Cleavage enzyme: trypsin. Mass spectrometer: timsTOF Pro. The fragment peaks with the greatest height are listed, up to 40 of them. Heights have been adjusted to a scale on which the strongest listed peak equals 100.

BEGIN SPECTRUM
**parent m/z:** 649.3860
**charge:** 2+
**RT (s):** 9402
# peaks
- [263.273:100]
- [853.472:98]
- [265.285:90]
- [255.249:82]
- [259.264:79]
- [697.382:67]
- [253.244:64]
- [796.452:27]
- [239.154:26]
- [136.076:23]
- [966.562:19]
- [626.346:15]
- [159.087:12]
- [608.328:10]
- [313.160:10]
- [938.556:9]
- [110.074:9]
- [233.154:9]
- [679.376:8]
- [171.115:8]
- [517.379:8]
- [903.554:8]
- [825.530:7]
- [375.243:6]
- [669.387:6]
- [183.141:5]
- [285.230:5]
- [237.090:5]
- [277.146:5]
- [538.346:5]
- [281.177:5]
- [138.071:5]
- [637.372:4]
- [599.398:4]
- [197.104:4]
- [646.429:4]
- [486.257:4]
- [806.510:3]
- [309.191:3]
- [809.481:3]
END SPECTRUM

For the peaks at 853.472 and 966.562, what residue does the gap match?
Gap of 113.090 observed, consistent with residue mass 113.084 for leucine or isoleucine (L/I).

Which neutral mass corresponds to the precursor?
1296.757 Da, which is the difference m/z − 1.00728 multiplied by 2.

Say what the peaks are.
626.346 b3 +(tmtpro)-FSS, 697.382 b4 +A, 796.452 b5 +V, 853.472 b6 +G, 966.562 b7 +L, 679.376 b4-H2O, 669.387 a4, 938.556 a7

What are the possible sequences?
1) (tmtpro)-FSSAVGLVTI (confidence 99%)